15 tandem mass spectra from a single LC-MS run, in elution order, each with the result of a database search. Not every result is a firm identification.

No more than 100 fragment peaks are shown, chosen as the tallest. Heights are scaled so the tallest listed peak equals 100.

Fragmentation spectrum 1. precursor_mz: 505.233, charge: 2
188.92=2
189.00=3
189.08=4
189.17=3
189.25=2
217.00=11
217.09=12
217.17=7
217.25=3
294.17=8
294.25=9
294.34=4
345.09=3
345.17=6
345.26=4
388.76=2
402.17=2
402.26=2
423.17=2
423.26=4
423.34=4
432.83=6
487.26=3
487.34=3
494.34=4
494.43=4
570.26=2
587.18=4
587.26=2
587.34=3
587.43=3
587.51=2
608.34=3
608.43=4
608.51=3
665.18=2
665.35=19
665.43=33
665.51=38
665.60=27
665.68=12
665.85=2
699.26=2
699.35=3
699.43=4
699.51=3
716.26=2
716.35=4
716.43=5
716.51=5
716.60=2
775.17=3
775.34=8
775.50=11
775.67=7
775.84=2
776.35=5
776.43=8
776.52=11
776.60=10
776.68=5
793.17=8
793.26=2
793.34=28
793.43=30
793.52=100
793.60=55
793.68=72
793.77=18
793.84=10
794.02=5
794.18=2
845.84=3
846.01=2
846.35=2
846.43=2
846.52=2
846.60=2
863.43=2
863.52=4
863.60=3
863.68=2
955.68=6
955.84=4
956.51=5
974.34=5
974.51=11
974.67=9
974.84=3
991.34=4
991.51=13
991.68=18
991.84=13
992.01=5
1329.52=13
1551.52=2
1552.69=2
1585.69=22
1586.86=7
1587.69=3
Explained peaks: 189.08 [a2], 217.09 [b2], 294.25 [y2], 345.17 [b3], 402.17 [b4], 423.34 [y3], 494.34 [y4], 587.18 [b6], 608.43 [y5], 665.51 [y6], 699.43 [b7-NH3], 716.43 [b7], 775.50 [y7-H2O], 776.52 [y7-NH3], 793.52 [y7], 846.43 [b8-NH3], 863.52 [b8]
Call: SEQGNAEFK
Estimated confidence: fairly high, 90%
Chemical formula: C42H64N12O17
Residues whose order the peaks leave open: S1-E2

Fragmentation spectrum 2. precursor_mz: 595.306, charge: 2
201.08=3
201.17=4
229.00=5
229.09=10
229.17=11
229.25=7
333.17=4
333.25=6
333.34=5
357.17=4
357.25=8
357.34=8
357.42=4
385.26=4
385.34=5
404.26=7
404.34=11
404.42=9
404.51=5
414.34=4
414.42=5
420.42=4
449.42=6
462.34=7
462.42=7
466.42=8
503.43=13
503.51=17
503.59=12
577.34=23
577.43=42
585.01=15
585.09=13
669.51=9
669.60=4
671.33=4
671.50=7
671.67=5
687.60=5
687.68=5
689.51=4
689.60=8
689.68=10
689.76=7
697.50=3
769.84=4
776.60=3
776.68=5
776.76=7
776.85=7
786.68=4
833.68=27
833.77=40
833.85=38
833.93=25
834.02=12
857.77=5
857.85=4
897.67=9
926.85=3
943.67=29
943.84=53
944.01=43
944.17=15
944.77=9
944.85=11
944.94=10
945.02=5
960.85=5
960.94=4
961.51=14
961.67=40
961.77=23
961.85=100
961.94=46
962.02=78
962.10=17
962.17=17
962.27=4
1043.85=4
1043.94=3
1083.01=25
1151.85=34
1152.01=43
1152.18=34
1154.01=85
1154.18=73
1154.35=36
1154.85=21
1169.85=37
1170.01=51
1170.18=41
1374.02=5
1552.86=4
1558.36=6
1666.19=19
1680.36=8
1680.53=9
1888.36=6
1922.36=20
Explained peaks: 229.17 [b2], 333.34 [y3], 357.34 [b3], 404.34 [y4], 414.42 [b4], 503.51 [y5], 669.51 [b7-H2O], 671.67 [y7-H2O], 687.60 [b7], 689.68 [y7], 769.84 [b8-NH3], 776.76 [y8], 786.68 [b8], 833.77 [y9], 857.77 [b9], 897.67 [b10-NH3], 943.67 [y10-H2O], 961.85 [y10], 1043.85 [b11]
Call: VEQGSSVVAGQ(+0.98)K
Estimated confidence: medium, 70%
Competing matches: other - very low, 30%

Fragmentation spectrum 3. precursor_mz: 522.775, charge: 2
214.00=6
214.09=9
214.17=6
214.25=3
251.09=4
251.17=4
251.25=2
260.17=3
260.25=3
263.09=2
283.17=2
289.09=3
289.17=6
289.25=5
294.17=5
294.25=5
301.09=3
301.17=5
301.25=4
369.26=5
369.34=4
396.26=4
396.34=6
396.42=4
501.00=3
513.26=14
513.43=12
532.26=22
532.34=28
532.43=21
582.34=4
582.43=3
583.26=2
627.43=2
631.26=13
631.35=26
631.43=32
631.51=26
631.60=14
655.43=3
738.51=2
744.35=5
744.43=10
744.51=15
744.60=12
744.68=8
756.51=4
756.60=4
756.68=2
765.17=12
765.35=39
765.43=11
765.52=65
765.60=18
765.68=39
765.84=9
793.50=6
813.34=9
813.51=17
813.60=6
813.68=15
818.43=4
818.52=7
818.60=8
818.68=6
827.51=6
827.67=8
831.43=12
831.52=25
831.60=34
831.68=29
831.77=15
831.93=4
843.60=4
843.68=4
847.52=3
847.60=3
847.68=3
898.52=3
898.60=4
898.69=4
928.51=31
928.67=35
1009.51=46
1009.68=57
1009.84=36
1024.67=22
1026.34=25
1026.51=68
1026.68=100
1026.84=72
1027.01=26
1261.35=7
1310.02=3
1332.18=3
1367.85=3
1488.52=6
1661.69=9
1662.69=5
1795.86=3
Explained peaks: 214.09 [b2], 283.17 [b3-H2O], 289.17 [y2], 301.17 [b3], 396.34 [b4-H2O], 513.26 [b5], 532.34 [y4], 627.43 [b6], 631.43 [y5], 738.51 [b7-H2O], 744.51 [y6], 756.51 [b7], 813.51 [y7-H2O], 831.60 [y7], 928.51 [y8-NH3]
Call: VNSLVNENR
Estimated confidence: fairly high, 85%
Competing matches: other - very low, 15%
Chemical formula: C42H73N15O16
Residues whose order the peaks leave open: V1-N2, N8-R9

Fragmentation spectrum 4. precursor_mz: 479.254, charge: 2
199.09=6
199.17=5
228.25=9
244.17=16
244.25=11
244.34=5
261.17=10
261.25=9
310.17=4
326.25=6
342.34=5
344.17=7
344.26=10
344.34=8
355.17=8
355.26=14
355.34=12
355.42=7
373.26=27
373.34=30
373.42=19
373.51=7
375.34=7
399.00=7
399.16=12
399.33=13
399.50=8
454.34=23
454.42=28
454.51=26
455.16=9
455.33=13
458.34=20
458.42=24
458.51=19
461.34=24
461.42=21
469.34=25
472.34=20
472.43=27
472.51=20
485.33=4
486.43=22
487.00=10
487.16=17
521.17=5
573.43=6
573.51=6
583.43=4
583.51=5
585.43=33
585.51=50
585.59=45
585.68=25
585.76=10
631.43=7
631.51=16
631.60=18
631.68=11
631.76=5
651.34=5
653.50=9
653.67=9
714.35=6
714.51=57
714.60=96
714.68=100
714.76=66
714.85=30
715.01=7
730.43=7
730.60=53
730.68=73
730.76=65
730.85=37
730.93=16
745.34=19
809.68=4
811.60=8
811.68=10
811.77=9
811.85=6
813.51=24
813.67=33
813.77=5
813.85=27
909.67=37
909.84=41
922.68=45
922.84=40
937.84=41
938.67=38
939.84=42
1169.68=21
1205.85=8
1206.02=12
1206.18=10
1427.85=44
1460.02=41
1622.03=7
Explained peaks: 244.17 [b3], 261.17 [y2], 355.26 [b4-H2O], 373.34 [b4], 375.34 [y3], 458.42 [a5], 472.43 [y4], 486.43 [b5], 583.51 [b6], 585.51 [y5], 714.68 [y6], 811.68 [b8], 813.67 [y7]
Call: SGVEIPNNK
Estimated confidence: fairly high, 90%
Chemical formula: C40H68N12O15
Residues whose order the peaks leave open: S1-G2

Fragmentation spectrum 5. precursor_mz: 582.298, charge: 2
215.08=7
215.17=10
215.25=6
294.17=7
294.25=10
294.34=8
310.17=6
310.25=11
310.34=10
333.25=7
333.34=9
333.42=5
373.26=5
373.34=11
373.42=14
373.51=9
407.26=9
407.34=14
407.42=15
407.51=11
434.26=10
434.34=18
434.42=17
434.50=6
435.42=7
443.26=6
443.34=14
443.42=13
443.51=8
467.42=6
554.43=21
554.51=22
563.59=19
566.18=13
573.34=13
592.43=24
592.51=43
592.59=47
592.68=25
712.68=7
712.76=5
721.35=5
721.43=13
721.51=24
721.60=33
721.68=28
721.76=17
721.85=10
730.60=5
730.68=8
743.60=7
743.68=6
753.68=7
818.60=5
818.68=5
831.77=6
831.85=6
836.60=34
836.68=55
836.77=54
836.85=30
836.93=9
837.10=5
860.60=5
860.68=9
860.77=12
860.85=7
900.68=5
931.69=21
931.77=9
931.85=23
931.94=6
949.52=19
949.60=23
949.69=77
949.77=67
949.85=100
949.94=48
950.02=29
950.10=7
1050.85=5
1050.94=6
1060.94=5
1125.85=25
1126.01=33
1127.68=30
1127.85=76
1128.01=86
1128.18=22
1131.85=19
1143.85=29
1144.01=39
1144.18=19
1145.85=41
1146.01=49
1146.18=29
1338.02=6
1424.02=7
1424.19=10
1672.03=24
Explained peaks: 215.25 [b2], 310.34 [b3-H2O], 333.34 [y3], 434.34 [y4], 443.34 [b4], 554.51 [b5-H2O], 592.59 [y6], 712.68 [b7-H2O], 721.60 [y7], 730.68 [b7], 818.60 [y8-H2O], 831.77 [b8], 836.68 [y8], 900.68 [b9-H2O], 931.69 [y9-H2O], 949.85 [y9], 1050.94 [y10]
Call: LTLDEGTTSAR
Estimated confidence: fairly high, 90%
Chemical formula: C47H82N14O20
Residues whose order the peaks leave open: G6-T7, S9-R11

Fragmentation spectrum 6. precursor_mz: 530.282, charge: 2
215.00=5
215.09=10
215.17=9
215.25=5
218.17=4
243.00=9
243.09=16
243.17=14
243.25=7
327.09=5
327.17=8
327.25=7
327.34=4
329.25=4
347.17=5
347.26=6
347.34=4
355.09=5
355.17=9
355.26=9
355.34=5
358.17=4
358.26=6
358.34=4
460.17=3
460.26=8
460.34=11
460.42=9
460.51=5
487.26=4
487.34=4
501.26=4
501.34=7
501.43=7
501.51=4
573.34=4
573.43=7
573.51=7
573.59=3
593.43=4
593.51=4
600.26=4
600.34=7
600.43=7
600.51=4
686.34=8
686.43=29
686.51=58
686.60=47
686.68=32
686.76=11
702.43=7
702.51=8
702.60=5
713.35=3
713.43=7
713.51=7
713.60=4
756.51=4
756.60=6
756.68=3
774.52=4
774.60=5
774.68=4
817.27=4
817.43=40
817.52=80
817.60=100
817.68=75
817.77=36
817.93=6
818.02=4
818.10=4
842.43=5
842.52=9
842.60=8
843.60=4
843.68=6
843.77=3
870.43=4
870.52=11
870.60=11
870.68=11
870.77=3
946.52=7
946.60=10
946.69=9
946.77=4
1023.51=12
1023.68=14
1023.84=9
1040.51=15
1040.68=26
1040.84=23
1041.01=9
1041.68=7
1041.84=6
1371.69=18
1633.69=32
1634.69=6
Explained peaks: 215.09 [a2], 218.17 [y2], 243.09 [b2], 329.25 [y3-H2O], 347.26 [y3], 358.26 [b3], 460.34 [y4], 487.26 [b4], 573.43 [y5], 600.43 [b5], 702.51 [y6], 713.51 [b6], 817.60 [y7], 842.52 [b7], 946.60 [y8]
Call: LEDEILEAK
Estimated confidence: fairly high, 90%
Chemical formula: C46H78N10O18
Residues whose order the peaks leave open: A8-K9

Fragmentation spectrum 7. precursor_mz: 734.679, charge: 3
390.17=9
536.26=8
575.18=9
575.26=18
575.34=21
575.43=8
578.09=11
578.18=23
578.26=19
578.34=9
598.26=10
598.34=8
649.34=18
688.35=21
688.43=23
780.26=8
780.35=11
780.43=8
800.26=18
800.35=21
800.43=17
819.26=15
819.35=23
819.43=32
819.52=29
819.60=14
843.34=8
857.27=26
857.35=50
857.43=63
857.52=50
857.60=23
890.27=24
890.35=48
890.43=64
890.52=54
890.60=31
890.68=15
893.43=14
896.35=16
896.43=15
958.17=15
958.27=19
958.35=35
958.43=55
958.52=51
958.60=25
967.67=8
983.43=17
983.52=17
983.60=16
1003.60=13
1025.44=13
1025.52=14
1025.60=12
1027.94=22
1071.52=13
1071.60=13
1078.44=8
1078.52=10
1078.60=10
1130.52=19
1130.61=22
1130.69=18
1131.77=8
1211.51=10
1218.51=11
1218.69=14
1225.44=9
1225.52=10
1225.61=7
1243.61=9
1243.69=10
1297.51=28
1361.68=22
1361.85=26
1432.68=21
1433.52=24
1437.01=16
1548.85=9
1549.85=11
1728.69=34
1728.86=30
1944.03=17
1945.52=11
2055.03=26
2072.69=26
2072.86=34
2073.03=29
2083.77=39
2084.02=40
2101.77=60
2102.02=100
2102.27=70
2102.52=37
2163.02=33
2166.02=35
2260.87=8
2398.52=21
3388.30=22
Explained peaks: 536.26 [y10++], 578.26 [a5], 598.26 [y5], 800.35 [y7], 819.43 [b7-NH3], 857.43 [y8], 958.43 [y9], 983.52 [b8], 1027.94 [b18++ or y18-H2O++], 1071.52 [y10], 1130.61 [b9], 1218.69 [y11], 1225.52 [b10-H2O], 1243.69 [b10], 1944.03 [y17], 2055.03 [b18], 2072.86 [y18]
Call: KEQGYETFFLTGSDEHGQK isolated at M+1
Estimated confidence: fairly high, 90%
Chemical formula: C97H141N25O34
Residues whose order the peaks leave open: Q3-F8, S13-D14, E15-Q18

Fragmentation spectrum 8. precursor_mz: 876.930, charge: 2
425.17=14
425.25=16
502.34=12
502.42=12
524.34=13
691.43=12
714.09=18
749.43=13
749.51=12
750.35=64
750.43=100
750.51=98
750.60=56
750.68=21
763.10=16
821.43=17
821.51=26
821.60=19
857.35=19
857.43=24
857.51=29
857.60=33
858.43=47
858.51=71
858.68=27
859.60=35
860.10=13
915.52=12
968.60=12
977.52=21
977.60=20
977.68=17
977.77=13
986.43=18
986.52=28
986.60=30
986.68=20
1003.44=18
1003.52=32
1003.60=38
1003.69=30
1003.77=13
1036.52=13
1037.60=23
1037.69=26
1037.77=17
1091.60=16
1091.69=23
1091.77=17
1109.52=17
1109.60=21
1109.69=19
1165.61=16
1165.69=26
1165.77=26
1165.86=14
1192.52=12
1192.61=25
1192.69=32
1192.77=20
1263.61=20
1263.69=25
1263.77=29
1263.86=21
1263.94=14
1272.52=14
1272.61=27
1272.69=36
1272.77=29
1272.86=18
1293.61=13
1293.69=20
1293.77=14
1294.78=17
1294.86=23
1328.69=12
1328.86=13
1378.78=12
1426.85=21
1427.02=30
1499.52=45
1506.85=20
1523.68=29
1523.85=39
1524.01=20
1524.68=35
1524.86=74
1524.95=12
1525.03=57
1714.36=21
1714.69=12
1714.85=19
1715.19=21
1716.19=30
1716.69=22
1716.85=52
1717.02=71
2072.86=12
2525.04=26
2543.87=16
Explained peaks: 425.25 [y3], 524.34 [y4], 750.43 [y6], 821.51 [y7], 857.60 [b8-H2O], 858.51 [b8-NH3], 915.52 [b9-NH3], 977.52 [y9], 986.60 [b10-NH3], 1003.60 [b10], 1091.69 [y10], 1192.69 [y11], 1263.77 [y12], 1328.86 [b13]
Call: EFNVATNVGAPQ(+0.98)VSYR
Estimated confidence: fairly high, 90%
Chemical formula: C77H117N21O26
Residues whose order the peaks leave open: E1-V4, V8-G9, P11-Q12, S14-R16

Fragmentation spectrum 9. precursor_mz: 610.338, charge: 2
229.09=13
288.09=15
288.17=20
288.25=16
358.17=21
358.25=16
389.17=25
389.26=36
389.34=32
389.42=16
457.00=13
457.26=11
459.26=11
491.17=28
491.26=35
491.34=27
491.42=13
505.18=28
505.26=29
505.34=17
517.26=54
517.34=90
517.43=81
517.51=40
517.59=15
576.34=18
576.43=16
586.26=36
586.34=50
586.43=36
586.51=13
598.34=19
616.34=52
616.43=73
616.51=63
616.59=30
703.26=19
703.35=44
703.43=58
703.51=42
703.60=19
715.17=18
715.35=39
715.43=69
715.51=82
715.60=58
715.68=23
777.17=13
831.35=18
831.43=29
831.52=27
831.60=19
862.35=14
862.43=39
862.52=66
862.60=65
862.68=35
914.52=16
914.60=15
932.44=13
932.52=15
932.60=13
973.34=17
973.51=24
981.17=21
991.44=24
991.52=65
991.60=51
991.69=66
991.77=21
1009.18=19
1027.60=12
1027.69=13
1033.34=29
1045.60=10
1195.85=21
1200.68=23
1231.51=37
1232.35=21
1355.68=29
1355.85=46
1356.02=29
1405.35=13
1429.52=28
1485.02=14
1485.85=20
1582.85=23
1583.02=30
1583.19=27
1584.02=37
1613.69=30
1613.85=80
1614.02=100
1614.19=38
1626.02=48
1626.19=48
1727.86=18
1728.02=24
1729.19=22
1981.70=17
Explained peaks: 229.09 [b2], 288.17 [y2], 358.17 [b3], 389.26 [y3], 505.26 [b4], 517.34 [y4], 586.34 [b5-H2O], 598.34 [y5-H2O], 616.43 [y5], 703.43 [b6], 715.51 [y6], 831.43 [b7], 862.52 [y7], 914.52 [b8-H2O], 932.52 [b8], 973.51 [y8-H2O], 991.69 [y8], 1027.69 [b9-H2O], 1045.60 [b9]
Call: IDEFVVQTIR
Estimated confidence: high, 99%
Chemical formula: C55H90N14O17
Residues whose order the peaks leave open: I1-D2

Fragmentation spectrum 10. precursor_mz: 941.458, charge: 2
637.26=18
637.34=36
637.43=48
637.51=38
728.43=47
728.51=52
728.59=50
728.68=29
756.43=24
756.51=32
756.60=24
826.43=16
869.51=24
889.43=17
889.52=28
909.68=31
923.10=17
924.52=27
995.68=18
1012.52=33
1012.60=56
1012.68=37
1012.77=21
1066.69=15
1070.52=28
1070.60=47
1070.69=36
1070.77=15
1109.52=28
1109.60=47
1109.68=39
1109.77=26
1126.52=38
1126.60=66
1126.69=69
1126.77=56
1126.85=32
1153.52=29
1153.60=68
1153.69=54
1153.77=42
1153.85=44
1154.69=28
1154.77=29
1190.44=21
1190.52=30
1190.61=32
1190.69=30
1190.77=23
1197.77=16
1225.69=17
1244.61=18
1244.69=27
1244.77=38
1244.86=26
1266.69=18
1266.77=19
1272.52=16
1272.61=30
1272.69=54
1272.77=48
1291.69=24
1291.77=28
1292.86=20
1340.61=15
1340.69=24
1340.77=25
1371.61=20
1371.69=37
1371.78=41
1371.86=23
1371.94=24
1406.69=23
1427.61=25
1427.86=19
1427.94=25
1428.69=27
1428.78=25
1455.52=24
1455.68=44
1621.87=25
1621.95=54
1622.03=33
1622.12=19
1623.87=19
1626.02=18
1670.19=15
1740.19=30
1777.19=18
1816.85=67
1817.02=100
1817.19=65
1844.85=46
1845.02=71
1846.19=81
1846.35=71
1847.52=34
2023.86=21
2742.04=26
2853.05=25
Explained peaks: 728.51 [a7], 756.51 [b7], 909.68 [b9-H2O], 1012.60 [y9], 1109.52 [y10-NH3], 1126.69 [y10], 1225.69 [y11], 1340.77 [y12], 1427.94 [y13]
Call: VIEISDVNGSDYSLE(+57.02)GK
Estimated confidence: very low, 20%
Competing matches: VIEISDVNGSDYSLEGK(+57.02) - very low, 5%; VIEISDVNGSD(+57.02)YSLEGK - very low, 5%; other - medium, 70%

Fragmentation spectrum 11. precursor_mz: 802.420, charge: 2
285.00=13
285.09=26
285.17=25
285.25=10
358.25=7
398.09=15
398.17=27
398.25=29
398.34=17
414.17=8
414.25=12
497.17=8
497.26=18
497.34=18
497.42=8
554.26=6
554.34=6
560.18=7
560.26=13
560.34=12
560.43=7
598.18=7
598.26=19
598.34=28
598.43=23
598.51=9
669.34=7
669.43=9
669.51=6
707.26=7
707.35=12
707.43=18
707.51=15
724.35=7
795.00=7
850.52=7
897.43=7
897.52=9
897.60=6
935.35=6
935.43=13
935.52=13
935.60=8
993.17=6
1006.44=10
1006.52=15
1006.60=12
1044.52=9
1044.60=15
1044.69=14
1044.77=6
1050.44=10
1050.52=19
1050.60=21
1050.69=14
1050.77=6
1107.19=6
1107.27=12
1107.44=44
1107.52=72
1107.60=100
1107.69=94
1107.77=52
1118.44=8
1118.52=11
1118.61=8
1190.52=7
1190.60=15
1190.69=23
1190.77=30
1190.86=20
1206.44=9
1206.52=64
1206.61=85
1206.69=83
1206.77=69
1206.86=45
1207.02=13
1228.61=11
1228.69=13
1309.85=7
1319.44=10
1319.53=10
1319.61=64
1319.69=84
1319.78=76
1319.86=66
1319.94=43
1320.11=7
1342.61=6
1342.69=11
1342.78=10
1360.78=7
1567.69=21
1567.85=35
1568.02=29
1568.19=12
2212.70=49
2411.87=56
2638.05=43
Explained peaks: 285.09 [b2], 358.25 [y3], 398.25 [b3], 497.34 [b4], 554.34 [b5], 560.26 [y5], 669.43 [b6], 707.43 [y6], 724.35 [y13++], 897.52 [b8], 935.52 [y8], 1044.60 [b9], 1050.60 [y9], 1107.60 [y10], 1206.61 [y11], 1228.69 [b11-H2O], 1319.69 [y12], 1342.69 [b12-H2O], 1360.78 [b12]
Call: (+57.02)-VQIVGDDLFTTNPK
Estimated confidence: fairly high, 85%
Competing matches: other - very low, 15%
Chemical formula: C71H114N18O24
Residues whose order the peaks leave open: D7-L8, P13-K14

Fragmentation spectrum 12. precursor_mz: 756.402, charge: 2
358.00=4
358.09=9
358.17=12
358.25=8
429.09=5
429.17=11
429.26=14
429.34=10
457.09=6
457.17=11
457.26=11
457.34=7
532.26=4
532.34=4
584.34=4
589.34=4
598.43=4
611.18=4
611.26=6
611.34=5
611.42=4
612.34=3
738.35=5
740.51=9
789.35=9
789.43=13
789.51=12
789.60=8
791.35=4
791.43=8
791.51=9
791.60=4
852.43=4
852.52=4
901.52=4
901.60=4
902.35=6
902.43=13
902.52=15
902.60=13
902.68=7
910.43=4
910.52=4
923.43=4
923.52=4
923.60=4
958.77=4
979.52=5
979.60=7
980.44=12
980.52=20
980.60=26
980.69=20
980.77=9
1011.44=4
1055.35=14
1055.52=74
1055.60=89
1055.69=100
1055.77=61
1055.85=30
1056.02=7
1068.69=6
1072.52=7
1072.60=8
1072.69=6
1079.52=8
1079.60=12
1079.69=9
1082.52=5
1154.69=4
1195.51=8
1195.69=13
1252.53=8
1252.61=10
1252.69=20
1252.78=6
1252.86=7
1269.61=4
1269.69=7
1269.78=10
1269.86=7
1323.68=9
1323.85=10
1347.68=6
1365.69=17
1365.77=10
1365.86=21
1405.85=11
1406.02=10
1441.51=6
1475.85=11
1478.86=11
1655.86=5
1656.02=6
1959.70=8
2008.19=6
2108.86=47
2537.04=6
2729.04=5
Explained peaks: 358.17 [b3], 429.26 [a4], 457.26 [b4], 584.34 [y5-H2O], 910.43 [b8], 958.77 [y8], 1055.69 [y9], 1154.69 [y10], 1252.69 [b11], 1269.78 [y11], 1347.68 [b12-H2O], 1365.86 [b12]
Call: IEDVPQEVQDVLK
Estimated confidence: medium, 70%
Competing matches: other - very low, 30%

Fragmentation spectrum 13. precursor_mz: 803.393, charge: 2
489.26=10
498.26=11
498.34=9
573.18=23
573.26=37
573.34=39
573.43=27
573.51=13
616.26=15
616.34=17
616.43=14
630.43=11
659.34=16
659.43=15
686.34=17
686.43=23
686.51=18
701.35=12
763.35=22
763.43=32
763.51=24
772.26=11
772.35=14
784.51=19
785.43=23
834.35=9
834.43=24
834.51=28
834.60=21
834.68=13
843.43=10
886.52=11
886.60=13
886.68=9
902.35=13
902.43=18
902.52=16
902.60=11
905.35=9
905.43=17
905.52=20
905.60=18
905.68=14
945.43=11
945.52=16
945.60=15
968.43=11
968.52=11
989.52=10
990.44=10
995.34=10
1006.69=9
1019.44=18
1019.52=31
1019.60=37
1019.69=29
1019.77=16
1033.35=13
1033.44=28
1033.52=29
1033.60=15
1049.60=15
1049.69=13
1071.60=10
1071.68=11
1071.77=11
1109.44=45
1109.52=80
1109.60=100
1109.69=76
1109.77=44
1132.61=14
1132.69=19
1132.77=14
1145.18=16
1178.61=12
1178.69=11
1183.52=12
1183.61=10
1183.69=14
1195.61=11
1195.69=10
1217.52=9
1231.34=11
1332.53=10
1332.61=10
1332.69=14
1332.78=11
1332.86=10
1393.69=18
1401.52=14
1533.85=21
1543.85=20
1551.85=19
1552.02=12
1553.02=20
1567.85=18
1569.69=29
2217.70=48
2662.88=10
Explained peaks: 616.34 [y5], 701.35 [b6], 763.43 [y6], 772.35 [b7], 834.51 [y7], 843.43 [b8], 905.52 [y8], 990.44 [b9], 1019.60 [y9], 1132.69 [y10], 1217.52 [b11]
Call: DDNELNAAFNLELK
Estimated confidence: fairly high, 90%
Chemical formula: C69H108N18O26
Residues whose order the peaks leave open: D1-E4, N10-L11, E12-K14

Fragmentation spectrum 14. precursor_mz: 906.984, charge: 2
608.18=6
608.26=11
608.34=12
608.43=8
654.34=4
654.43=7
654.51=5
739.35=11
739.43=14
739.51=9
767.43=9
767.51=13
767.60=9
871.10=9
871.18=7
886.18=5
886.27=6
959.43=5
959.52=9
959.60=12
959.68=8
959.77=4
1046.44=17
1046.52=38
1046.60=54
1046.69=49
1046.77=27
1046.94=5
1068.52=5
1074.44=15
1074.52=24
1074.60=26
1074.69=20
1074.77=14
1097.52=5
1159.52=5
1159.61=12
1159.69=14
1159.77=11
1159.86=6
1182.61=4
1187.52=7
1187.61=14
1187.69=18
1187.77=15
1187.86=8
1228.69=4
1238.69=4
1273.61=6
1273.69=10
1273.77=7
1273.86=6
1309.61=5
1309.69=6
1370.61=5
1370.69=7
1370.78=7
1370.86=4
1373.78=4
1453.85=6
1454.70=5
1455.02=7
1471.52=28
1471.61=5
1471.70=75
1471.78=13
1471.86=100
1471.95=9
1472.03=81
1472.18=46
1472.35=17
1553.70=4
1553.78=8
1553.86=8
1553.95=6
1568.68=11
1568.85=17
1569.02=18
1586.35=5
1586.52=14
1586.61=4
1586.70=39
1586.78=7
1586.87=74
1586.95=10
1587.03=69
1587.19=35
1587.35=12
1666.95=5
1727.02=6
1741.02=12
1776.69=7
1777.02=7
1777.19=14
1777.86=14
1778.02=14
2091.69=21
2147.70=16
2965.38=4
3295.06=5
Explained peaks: 654.43 [b6], 739.43 [a7], 767.51 [b7], 959.60 [y8], 1046.60 [y9], 1159.69 [y10], 1273.69 [y11], 1453.85 [y13-H2O], 1471.86 [y13], 1553.86 [b14], 1568.85 [y14-H2O], 1586.87 [y14], 1666.95 [b15]
Call: IIDPTNLSNN(+0.98)EELVLK
Estimated confidence: low, 45%
Competing matches: IIDPTNLSN(+0.98)NEELVLK - low, 40%; other - very low, 15%

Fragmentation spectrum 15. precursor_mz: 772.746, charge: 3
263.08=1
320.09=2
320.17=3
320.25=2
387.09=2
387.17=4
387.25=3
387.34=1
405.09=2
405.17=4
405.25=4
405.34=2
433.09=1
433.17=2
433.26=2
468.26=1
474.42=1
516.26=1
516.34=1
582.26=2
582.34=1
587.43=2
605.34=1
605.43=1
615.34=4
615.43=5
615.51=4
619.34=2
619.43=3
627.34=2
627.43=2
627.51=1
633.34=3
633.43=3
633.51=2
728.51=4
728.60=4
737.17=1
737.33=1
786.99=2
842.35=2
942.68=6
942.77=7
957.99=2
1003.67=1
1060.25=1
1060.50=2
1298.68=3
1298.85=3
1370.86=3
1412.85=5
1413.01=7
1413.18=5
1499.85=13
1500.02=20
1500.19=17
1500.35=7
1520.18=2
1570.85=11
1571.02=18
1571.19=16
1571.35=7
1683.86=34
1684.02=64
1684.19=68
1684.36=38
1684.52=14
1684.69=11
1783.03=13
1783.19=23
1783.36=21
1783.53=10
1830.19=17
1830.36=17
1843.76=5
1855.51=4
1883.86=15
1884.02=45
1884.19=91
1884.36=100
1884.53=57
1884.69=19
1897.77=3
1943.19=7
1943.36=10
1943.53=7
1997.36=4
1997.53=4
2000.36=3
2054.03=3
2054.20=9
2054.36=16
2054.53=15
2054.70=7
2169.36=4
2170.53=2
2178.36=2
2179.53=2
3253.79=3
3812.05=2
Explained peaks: 320.17 [b3], 405.34 [a4], 615.43 [b6-H2O], 633.43 [b6], 728.60 [b7-H2O], 942.77 [y17++], 1298.85 [y11], 1413.01 [y12], 1500.02 [y13], 1571.02 [y14], 1684.19 [y15], 1783.19 [y16], 1884.36 [y17], 1997.36 [y18], 2054.36 [y19], 2169.36 [y20], 2170.53 [y20 iso1]
Call: FDGITVIASNPVDVITHVYQK
Estimated confidence: fairly high, 90%
Chemical formula: C106H166N26O32
Residues whose order the peaks leave open: P11-K21

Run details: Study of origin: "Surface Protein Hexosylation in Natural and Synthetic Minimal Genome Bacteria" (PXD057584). Organisms in this study: Mycoplasmoides genitalium G37 and Mycoplasma mycoides subsp. capri str. GM12. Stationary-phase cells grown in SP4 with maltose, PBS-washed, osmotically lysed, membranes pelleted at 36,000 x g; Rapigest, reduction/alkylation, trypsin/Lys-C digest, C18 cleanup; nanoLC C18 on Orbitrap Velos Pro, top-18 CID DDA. Sample details: strain: JCVI-Syn3A; material: membrane-enriched cell fraction; genotype: synthetic minimal genome; medium: SP4 medium with 3 mg/mL maltose; time: stationary phase; extract: trypsin/Lys-C digest, C18 cleanup. The proteins underwent trypsin digestion. Instrument = LTQ Orbitrap Velos Pro. MS2 resolution: low (0.5 m/z tolerance).